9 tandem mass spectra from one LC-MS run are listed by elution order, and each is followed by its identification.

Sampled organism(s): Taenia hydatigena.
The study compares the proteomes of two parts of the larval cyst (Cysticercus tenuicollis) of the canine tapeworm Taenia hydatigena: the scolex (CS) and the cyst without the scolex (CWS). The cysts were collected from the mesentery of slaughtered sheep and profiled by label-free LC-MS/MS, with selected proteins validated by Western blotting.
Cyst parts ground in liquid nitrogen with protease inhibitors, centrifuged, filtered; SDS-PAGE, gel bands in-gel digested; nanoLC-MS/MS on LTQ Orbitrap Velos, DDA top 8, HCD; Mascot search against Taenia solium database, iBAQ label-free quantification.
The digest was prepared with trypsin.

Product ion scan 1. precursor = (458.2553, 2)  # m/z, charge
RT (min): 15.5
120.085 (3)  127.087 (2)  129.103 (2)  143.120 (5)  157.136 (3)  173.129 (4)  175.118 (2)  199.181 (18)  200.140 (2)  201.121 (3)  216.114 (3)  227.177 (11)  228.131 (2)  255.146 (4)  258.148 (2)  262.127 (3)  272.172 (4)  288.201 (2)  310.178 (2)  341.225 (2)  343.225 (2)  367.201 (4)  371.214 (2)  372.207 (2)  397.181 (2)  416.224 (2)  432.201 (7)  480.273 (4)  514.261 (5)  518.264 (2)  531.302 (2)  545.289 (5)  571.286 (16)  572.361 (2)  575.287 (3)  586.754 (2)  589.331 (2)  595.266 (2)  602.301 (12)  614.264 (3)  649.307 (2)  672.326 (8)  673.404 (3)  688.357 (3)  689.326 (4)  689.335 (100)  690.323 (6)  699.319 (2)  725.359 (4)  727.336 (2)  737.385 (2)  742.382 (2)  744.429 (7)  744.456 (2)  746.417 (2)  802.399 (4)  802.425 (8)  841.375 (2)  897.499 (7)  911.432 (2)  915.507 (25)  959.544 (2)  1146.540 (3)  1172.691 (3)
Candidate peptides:
- LLSGLC[Carbamidomethyl]PR 99%
Intensity explained: 58%; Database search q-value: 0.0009; Order not shown by the fragments: none
Explained peaks:
120.085 (3) [?]  127.087 (2) [?]  129.103 (2) [?]  143.120 (5) [?]  157.136 (3) [?]  173.129 (4) [internal-LS-CO]  175.118 (2) [y1]  199.181 (18) [a2]  200.140 (2) [?]  201.121 (3) [internal-LS]  216.114 (3) [?]  227.177 (11) [b2]  228.131 (2) [?]  255.146 (4) [y2-NH3]  258.148 (2) [?]  262.127 (3) [?]  272.172 (4) [y2]  288.201 (2) [?]  310.178 (2) [?]  341.225 (2) [?]  343.225 (2) [?]  367.201 (4) [?]  371.214 (2) [?]  372.207 (2) [?]  397.181 (2) [?]  416.224 (2) [?]  432.201 (7) [y3]  480.273 (4) [?]  514.261 (5) [?]  518.264 (2) [?]  531.302 (2) [?]  545.289 (5) [y4]  571.286 (16) [?]  572.361 (2) [?]  575.287 (3) [?]  586.754 (2) [?]  589.331 (2) [?]  595.266 (2) [?]  602.301 (12) [y5]  614.264 (3) [?]  649.307 (2) [?]  672.326 (8) [y6-NH3]  673.404 (3) [?]  688.357 (3) [?]  689.326 (4) [?]  689.335 (100) [y6]  690.323 (6) [?]  699.319 (2) [?]  725.359 (4) [?]  727.336 (2) [?]  737.385 (2) [?]  742.382 (2) [?]  744.429 (7) [?]  744.456 (2) [?]  746.417 (2) [?]  802.399 (4) [?]  802.425 (8) [y7]  841.375 (2) [?]  897.499 (7) [?]  911.432 (2) [?]  915.507 (25) [p]  959.544 (2) [?]  1146.540 (3) [?]  1172.691 (3) [?]

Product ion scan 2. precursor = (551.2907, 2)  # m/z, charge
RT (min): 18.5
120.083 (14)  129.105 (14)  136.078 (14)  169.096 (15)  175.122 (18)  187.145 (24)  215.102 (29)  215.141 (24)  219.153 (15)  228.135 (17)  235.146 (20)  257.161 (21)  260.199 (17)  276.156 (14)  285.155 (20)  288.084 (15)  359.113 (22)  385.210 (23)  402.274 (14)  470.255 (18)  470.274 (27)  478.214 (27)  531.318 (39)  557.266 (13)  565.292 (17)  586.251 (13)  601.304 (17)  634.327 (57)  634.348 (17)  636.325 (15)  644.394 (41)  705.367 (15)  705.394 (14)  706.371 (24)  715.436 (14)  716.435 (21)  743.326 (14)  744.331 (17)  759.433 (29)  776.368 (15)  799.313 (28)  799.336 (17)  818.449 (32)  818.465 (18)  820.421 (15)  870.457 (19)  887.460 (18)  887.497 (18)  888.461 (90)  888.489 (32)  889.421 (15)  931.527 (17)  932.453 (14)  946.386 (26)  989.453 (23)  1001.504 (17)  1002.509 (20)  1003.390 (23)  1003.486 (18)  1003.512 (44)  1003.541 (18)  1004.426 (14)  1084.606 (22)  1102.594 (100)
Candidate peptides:
- VDGDALEAAIK 90%
Intensity explained: 14%; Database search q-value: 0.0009; Order not shown by the fragments: G3-D4, I10-K11
Explained peaks:
120.083 (14) [?]  129.105 (14) [?]  136.078 (14) [?]  169.096 (15) [?]  175.122 (18) [?]  187.145 (24) [?]  215.102 (29) [b2]  215.141 (24) [?]  219.153 (15) [?]  228.135 (17) [?]  235.146 (20) [?]  257.161 (21) [?]  260.199 (17) [y2]  276.156 (14) [?]  285.155 (20) [?]  288.084 (15) [?]  359.113 (22) [?]  385.210 (23) [?]  402.274 (14) [y4]  470.255 (18) [?]  470.274 (27) [?]  478.214 (27) [?]  531.318 (39) [y5]  557.266 (13) [?]  565.292 (17) [?]  586.251 (13) [?]  601.304 (17) [?]  634.327 (57) [?]  634.348 (17) [?]  636.325 (15) [?]  644.394 (41) [y6]  705.367 (15) [?]  705.394 (14) [?]  706.371 (24) [?]  715.436 (14) [y7]  716.435 (21) [?]  743.326 (14) [?]  744.331 (17) [?]  759.433 (29) [?]  776.368 (15) [?]  799.313 (28) [?]  799.336 (17) [?]  818.449 (32) [?]  818.465 (18) [?]  820.421 (15) [?]  870.457 (19) [y9-NH3]  887.460 (18) [?]  887.497 (18) [y9]  888.461 (90) [?]  888.489 (32) [?]  889.421 (15) [?]  931.527 (17) [?]  932.453 (14) [?]  946.386 (26) [?]  989.453 (23) [?]  1001.504 (17) [?]  1002.509 (20) [y10]  1003.390 (23) [?]  1003.486 (18) [?]  1003.512 (44) [?]  1003.541 (18) [?]  1004.426 (14) [?]  1084.606 (22) [?]  1102.594 (100) [?]

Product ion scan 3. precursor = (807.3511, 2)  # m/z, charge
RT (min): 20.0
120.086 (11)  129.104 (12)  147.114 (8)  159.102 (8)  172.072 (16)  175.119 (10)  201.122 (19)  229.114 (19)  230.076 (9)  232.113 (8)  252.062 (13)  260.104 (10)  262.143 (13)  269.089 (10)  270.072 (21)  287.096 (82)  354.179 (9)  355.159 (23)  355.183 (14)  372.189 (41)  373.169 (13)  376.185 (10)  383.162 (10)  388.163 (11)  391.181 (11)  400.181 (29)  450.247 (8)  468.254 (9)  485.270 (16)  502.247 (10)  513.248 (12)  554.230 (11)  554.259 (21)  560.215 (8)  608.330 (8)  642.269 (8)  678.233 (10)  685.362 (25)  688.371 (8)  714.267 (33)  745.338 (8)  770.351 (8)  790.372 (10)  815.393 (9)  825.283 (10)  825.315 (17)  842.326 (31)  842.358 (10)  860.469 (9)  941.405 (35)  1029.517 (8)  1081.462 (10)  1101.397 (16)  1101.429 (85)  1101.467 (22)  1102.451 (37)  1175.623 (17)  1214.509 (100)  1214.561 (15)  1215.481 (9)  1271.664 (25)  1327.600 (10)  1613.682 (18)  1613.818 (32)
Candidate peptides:
- GNDIIC[Carbamidomethyl]VQC[Carbamidomethyl]YEDK 99%
Intensity explained: 53%; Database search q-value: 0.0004; Order not shown by the fragments: G1-N2, C9-Y10
Explained peaks:
120.086 (11) [?]  129.104 (12) [?]  147.114 (8) [y1]  159.102 (8) [?]  172.072 (16) [b2]  175.119 (10) [?]  201.122 (19) [?]  229.114 (19) [?]  230.076 (9) [internal-ND]  232.113 (8) [internal-C[Carbamidomethyl]V-CO]  252.062 (13) [?]  260.104 (10) [internal-C[Carbamidomethyl]V]  262.143 (13) [y2]  269.089 (10) [b3-H2O]  270.072 (21) [b3-NH3]  287.096 (82) [b3]  354.179 (9) [?]  355.159 (23) [?]  355.183 (14) [?]  372.189 (41) [a4]  373.169 (13) [y3-H2O]  376.185 (10) [?]  383.162 (10) [b4-NH3]  388.163 (11) [internal-C[Carbamidomethyl]VQ]  391.181 (11) [y3]  400.181 (29) [b4]  450.247 (8) [?]  468.254 (9) [?]  485.270 (16) [?]  502.247 (10) [?]  513.248 (12) [?]  554.230 (11) [?]  554.259 (21) [?]  560.215 (8) [?]  608.330 (8) [?]  642.269 (8) [?]  678.233 (10) [?]  685.362 (25) [?]  688.371 (8) [?]  714.267 (33) [y5]  745.338 (8) [?]  770.351 (8) [?]  790.372 (10) [?]  815.393 (9) [?]  825.283 (10) [?]  825.315 (17) [y6-NH3]  842.326 (31) [y6]  842.358 (10) [?]  860.469 (9) [?]  941.405 (35) [y7]  1029.517 (8) [?]  1081.462 (10) [?]  1101.397 (16) [?]  1101.429 (85) [y8]  1101.467 (22) [?]  1102.451 (37) [?]  1175.623 (17) [?]  1214.509 (100) [y9]  1214.561 (15) [?]  1215.481 (9) [?]  1271.664 (25) [?]  1327.600 (10) [y10]  1613.682 (18) [p]  1613.818 (32) [?]

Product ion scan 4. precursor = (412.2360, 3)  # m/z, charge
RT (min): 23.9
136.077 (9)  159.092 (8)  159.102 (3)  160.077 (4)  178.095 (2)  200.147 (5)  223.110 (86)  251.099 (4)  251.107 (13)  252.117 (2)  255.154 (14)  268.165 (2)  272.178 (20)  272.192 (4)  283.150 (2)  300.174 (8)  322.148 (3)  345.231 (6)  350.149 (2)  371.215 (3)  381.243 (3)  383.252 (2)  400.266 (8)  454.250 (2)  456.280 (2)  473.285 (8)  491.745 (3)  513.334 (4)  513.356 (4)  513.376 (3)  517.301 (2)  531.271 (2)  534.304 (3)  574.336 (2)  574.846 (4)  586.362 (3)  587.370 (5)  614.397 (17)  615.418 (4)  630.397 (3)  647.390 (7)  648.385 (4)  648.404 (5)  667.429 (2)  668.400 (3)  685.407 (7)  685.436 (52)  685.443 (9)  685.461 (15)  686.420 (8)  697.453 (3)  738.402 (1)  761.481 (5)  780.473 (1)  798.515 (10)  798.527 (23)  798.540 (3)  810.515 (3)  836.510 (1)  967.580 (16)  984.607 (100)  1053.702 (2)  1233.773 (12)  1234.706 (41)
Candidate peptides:
- SYWLATLKPR 99%
Intensity explained: 52%; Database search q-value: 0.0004; Order not shown by the fragments: K8-R10
Explained peaks:
136.077 (9) [imm. Y]  159.092 (8) [imm. W]  159.102 (3) [?]  160.077 (4) [?]  178.095 (2) [?]  200.147 (5) [?]  223.110 (86) [a2]  251.099 (4) [b2]  251.107 (13) [?]  252.117 (2) [?]  255.154 (14) [?]  268.165 (2) [?]  272.178 (20) [?]  272.192 (4) [?]  283.150 (2) [?]  300.174 (8) [?]  322.148 (3) [?]  345.231 (6) [?]  350.149 (2) [internal-YW]  371.215 (3) [?]  381.243 (3) [?]  383.252 (2) [?]  400.266 (8) [y3]  454.250 (2) [?]  456.280 (2) [?]  473.285 (8) [?]  491.745 (3) [?]  513.334 (4) [?]  513.356 (4) [y4]  513.376 (3) [?]  517.301 (2) [?]  531.271 (2) [?]  534.304 (3) [?]  574.336 (2) [y9^2]  574.846 (4) [?]  586.362 (3) [?]  587.370 (5) [?]  614.397 (17) [y5]  615.418 (4) [?]  630.397 (3) [?]  647.390 (7) [?]  648.385 (4) [?]  648.404 (5) [?]  667.429 (2) [y6-H2O]  668.400 (3) [y6-NH3]  685.407 (7) [?]  685.436 (52) [y6]  685.443 (9) [?]  685.461 (15) [?]  686.420 (8) [?]  697.453 (3) [?]  738.402 (1) [?]  761.481 (5) [?]  780.473 (1) [?]  798.515 (10) [y7]  798.527 (23) [?]  798.540 (3) [?]  810.515 (3) [?]  836.510 (1) [?]  967.580 (16) [y8-NH3]  984.607 (100) [y8]  1053.702 (2) [?]  1233.773 (12) [?]  1234.706 (41) [?]

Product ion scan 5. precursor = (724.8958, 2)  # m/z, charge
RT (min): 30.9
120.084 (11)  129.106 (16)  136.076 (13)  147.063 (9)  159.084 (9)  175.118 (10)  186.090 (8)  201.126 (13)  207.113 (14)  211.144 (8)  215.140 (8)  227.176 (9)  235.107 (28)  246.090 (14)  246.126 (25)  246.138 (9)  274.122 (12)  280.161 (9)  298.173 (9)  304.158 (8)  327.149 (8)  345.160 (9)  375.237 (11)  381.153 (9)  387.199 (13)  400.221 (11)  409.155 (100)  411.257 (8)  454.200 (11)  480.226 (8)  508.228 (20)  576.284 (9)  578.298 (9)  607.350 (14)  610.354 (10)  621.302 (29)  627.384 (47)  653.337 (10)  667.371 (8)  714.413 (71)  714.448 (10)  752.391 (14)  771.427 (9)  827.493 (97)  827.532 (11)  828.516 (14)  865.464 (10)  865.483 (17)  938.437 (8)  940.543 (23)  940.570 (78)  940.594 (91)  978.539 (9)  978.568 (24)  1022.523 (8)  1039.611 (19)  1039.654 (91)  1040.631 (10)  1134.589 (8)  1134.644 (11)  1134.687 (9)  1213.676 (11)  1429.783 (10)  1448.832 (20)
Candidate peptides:
- NAEGVLLVYDVTR 90%
Intensity explained: 10%; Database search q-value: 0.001; Order not shown by the fragments: N1-A2, G4-V5, Y9-D10, V11-T12
Explained peaks:
120.084 (11) [?]  129.106 (16) [?]  136.076 (13) [imm. Y]  147.063 (9) [?]  159.084 (9) [?]  175.118 (10) [y1]  186.090 (8) [b2]  201.126 (13) [?]  207.113 (14) [?]  211.144 (8) [?]  215.140 (8) [?]  227.176 (9) [?]  235.107 (28) [?]  246.090 (14) [?]  246.126 (25) [?]  246.138 (9) [?]  274.122 (12) [?]  280.161 (9) [?]  298.173 (9) [?]  304.158 (8) [?]  327.149 (8) [?]  345.160 (9) [?]  375.237 (11) [y3]  381.153 (9) [?]  387.199 (13) [?]  400.221 (11) [?]  409.155 (100) [?]  411.257 (8) [?]  454.200 (11) [b5-NH3]  480.226 (8) [?]  508.228 (20) [?]  576.284 (9) [?]  578.298 (9) [?]  607.350 (14) [?]  610.354 (10) [?]  621.302 (29) [?]  627.384 (47) [?]  653.337 (10) [y5]  667.371 (8) [?]  714.413 (71) [?]  714.448 (10) [?]  752.391 (14) [y6]  771.427 (9) [?]  827.493 (97) [?]  827.532 (11) [?]  828.516 (14) [?]  865.464 (10) [?]  865.483 (17) [y7]  938.437 (8) [?]  940.543 (23) [?]  940.570 (78) [?]  940.594 (91) [?]  978.539 (9) [?]  978.568 (24) [y8]  1022.523 (8) [?]  1039.611 (19) [?]  1039.654 (91) [?]  1040.631 (10) [?]  1134.589 (8) [?]  1134.644 (11) [y10]  1134.687 (9) [?]  1213.676 (11) [?]  1429.783 (10) [?]  1448.832 (20) [?]

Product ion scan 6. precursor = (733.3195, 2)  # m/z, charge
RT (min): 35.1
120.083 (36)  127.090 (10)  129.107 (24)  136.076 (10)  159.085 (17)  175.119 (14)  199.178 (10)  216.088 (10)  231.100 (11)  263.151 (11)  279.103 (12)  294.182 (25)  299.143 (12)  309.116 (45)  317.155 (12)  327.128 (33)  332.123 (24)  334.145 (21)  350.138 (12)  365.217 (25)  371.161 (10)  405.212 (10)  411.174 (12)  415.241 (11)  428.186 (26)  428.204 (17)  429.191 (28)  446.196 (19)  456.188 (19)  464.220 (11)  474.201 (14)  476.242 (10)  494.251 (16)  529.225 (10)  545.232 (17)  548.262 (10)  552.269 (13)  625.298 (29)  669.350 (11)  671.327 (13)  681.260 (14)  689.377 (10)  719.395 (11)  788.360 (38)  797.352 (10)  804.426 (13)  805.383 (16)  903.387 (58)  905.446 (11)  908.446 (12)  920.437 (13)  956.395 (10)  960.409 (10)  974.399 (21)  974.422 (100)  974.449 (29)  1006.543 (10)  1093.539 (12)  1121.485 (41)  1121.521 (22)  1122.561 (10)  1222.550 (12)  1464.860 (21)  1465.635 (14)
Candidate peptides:
- EGGTFADYMEAFK 99%
Intensity explained: 34%; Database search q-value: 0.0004; Order not shown by the fragments: E1-T4, M9-E10, F12-K13
Explained peaks:
120.083 (36) [?]  127.090 (10) [?]  129.107 (24) [?]  136.076 (10) [imm. Y]  159.085 (17) [?]  175.119 (14) [?]  199.178 (10) [?]  216.088 (10) [?]  231.100 (11) [?]  263.151 (11) [?]  279.103 (12) [?]  294.182 (25) [y2]  299.143 (12) [?]  309.116 (45) [?]  317.155 (12) [?]  327.128 (33) [b4-H2O]  332.123 (24) [internal-MEA]  334.145 (21) [?]  350.138 (12) [?]  365.217 (25) [y3]  371.161 (10) [?]  405.212 (10) [?]  411.174 (12) [?]  415.241 (11) [?]  428.186 (26) [?]  428.204 (17) [?]  429.191 (28) [?]  446.196 (19) [?]  456.188 (19) [?]  464.220 (11) [?]  474.201 (14) [?]  476.242 (10) [y4-H2O]  494.251 (16) [?]  529.225 (10) [?]  545.232 (17) [b6-H2O]  548.262 (10) [?]  552.269 (13) [?]  625.298 (29) [y5]  669.350 (11) [?]  671.327 (13) [?]  681.260 (14) [?]  689.377 (10) [?]  719.395 (11) [?]  788.360 (38) [y6]  797.352 (10) [?]  804.426 (13) [?]  805.383 (16) [?]  903.387 (58) [y7]  905.446 (11) [?]  908.446 (12) [?]  920.437 (13) [?]  956.395 (10) [?]  960.409 (10) [?]  974.399 (21) [?]  974.422 (100) [y8]  974.449 (29) [?]  1006.543 (10) [?]  1093.539 (12) [?]  1121.485 (41) [y9]  1121.521 (22) [?]  1122.561 (10) [?]  1222.550 (12) [?]  1464.860 (21) [?]  1465.635 (14) [?]

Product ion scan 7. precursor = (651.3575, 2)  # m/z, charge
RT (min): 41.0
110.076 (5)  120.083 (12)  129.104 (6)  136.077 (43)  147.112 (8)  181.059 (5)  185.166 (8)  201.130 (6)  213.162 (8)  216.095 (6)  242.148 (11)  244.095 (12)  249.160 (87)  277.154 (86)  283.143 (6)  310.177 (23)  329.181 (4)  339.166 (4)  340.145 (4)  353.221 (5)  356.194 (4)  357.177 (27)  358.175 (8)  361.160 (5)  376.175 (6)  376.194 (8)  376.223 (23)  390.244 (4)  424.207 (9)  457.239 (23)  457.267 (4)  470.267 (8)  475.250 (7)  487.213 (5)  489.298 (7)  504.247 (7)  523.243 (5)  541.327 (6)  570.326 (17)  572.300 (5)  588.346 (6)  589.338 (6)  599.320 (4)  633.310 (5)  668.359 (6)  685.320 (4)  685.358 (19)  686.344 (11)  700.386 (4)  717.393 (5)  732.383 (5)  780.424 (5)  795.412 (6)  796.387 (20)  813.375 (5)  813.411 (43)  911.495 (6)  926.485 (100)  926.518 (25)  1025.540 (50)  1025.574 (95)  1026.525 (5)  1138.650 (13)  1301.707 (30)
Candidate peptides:
- YLVLQDLFYK 99%
Intensity explained: 69%; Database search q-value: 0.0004; Order not shown by the fragments: none
Explained peaks:
110.076 (5) [?]  120.083 (12) [imm. F]  129.104 (6) [?]  136.077 (43) [imm. Y]  147.112 (8) [y1]  181.059 (5) [?]  185.166 (8) [?]  201.130 (6) [?]  213.162 (8) [?]  216.095 (6) [?]  242.148 (11) [internal-LQ]  244.095 (12) [?]  249.160 (87) [a2]  277.154 (86) [b2]  283.143 (6) [?]  310.177 (23) [y2]  329.181 (4) [?]  339.166 (4) [?]  340.145 (4) [?]  353.221 (5) [?]  356.194 (4) [?]  357.177 (27) [internal-LQD]  358.175 (8) [?]  361.160 (5) [?]  376.175 (6) [?]  376.194 (8) [?]  376.223 (23) [b3]  390.244 (4) [?]  424.207 (9) [?]  457.239 (23) [y3]  457.267 (4) [?]  470.267 (8) [?]  475.250 (7) [?]  487.213 (5) [?]  489.298 (7) [b4]  504.247 (7) [internal-QDLF]  523.243 (5) [?]  541.327 (6) [?]  570.326 (17) [y4]  572.300 (5) [?]  588.346 (6) [?]  589.338 (6) [?]  599.320 (4) [?]  633.310 (5) [?]  668.359 (6) [?]  685.320 (4) [?]  685.358 (19) [y5]  686.344 (11) [?]  700.386 (4) [?]  717.393 (5) [?]  732.383 (5) [b6]  780.424 (5) [?]  795.412 (6) [y6-H2O]  796.387 (20) [y6-NH3]  813.375 (5) [?]  813.411 (43) [y6]  911.495 (6) [?]  926.485 (100) [y7]  926.518 (25) [?]  1025.540 (50) [?]  1025.574 (95) [y8]  1026.525 (5) [?]  1138.650 (13) [y9]  1301.707 (30) [p]

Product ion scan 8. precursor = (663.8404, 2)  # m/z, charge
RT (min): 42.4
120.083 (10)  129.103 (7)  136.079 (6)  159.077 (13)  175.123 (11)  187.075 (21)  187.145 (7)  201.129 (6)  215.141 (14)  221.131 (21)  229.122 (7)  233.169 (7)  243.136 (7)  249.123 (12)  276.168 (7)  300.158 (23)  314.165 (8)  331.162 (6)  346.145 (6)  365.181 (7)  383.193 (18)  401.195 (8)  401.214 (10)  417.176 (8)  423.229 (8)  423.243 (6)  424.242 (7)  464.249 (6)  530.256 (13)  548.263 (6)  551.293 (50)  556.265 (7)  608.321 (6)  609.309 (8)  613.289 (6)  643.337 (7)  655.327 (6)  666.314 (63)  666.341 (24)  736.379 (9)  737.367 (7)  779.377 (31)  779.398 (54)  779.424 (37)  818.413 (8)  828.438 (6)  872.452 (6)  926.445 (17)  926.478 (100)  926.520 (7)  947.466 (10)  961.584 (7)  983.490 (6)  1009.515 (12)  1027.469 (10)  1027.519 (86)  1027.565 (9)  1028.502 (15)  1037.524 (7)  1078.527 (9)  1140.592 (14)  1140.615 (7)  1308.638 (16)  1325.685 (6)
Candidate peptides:
- DALTFLDQFTR 90%
Intensity explained: 52%; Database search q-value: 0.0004; Order not shown by the fragments: D1-A2, T10-R11
Explained peaks:
120.083 (10) [imm. F]  129.103 (7) [?]  136.079 (6) [?]  159.077 (13) [a2]  175.123 (11) [?]  187.075 (21) [?]  187.145 (7) [?]  201.129 (6) [?]  215.141 (14) [?]  221.131 (21) [?]  229.122 (7) [?]  233.169 (7) [?]  243.136 (7) [?]  249.123 (12) [internal-TF]  276.168 (7) [y2]  300.158 (23) [b3]  314.165 (8) [?]  331.162 (6) [?]  346.145 (6) [?]  365.181 (7) [?]  383.193 (18) [b4-H2O]  401.195 (8) [b4]  401.214 (10) [?]  417.176 (8) [?]  423.229 (8) [y3]  423.243 (6) [?]  424.242 (7) [?]  464.249 (6) [?]  530.256 (13) [b5-H2O]  548.263 (6) [b5]  551.293 (50) [y4]  556.265 (7) [?]  608.321 (6) [?]  609.309 (8) [?]  613.289 (6) [?]  643.337 (7) [b6-H2O]  655.327 (6) [p-NH3^2]  666.314 (63) [y5]  666.341 (24) [?]  736.379 (9) [?]  737.367 (7) [?]  779.377 (31) [?]  779.398 (54) [y6]  779.424 (37) [?]  818.413 (8) [?]  828.438 (6) [?]  872.452 (6) [?]  926.445 (17) [?]  926.478 (100) [y7]  926.520 (7) [?]  947.466 (10) [?]  961.584 (7) [?]  983.490 (6) [?]  1009.515 (12) [y8-H2O]  1027.469 (10) [?]  1027.519 (86) [y8]  1027.565 (9) [?]  1028.502 (15) [?]  1037.524 (7) [?]  1078.527 (9) [?]  1140.592 (14) [?]  1140.615 (7) [y9]  1308.638 (16) [?]  1325.685 (6) [?]

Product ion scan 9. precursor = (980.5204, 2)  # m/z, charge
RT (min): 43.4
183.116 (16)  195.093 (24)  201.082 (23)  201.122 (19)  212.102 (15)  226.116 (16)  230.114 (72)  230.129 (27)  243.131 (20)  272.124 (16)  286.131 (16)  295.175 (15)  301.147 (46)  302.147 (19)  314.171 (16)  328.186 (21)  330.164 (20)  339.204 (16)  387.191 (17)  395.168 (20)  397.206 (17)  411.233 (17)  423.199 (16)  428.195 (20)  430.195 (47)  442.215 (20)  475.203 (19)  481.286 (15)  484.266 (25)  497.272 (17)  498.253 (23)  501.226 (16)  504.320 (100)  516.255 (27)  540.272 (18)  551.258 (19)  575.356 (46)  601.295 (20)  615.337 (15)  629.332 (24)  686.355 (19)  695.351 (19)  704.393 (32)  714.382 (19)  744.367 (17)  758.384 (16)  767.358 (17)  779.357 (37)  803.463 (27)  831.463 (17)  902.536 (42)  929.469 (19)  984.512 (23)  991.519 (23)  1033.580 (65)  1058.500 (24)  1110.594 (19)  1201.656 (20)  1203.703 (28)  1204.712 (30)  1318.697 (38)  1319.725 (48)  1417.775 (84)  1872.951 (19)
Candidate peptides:
- TQAEIVDGLMVVEAPLFK 99%
Intensity explained: 44%; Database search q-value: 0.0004; Order not shown by the fragments: T1-Q2, G8-L9, P15-K18
Explained peaks:
183.116 (16) [?]  195.093 (24) [?]  201.082 (23) [?]  201.122 (19) [?]  212.102 (15) [b2-H2O]  226.116 (16) [?]  230.114 (72) [b2]  230.129 (27) [?]  243.131 (20) [?]  272.124 (16) [internal-VDG]  286.131 (16) [?]  295.175 (15) [?]  301.147 (46) [b3]  302.147 (19) [?]  314.171 (16) [internal-AEI]  328.186 (21) [internal-IVD]  330.164 (20) [?]  339.204 (16) [?]  387.191 (17) [?]  395.168 (20) [?]  397.206 (17) [internal-VEAP]  411.233 (17) [?]  423.199 (16) [?]  428.195 (20) [?]  430.195 (47) [b4]  442.215 (20) [?]  475.203 (19) [?]  481.286 (15) [?]  484.266 (25) [?]  497.272 (17) [?]  498.253 (23) [?]  501.226 (16) [?]  504.320 (100) [y4]  516.255 (27) [?]  540.272 (18) [?]  551.258 (19) [?]  575.356 (46) [y5]  601.295 (20) [?]  615.337 (15) [?]  629.332 (24) [?]  686.355 (19) [?]  695.351 (19) [?]  704.393 (32) [y6]  714.382 (19) [?]  744.367 (17) [?]  758.384 (16) [?]  767.358 (17) [?]  779.357 (37) [?]  803.463 (27) [y7]  831.463 (17) [?]  902.536 (42) [y8]  929.469 (19) [?]  984.512 (23) [?]  991.519 (23) [?]  1033.580 (65) [y9]  1058.500 (24) [?]  1110.594 (19) [?]  1201.656 (20) [?]  1203.703 (28) [y11]  1204.712 (30) [y11 iso1]  1318.697 (38) [y12]  1319.725 (48) [?]  1417.775 (84) [y13]  1872.951 (19) [?]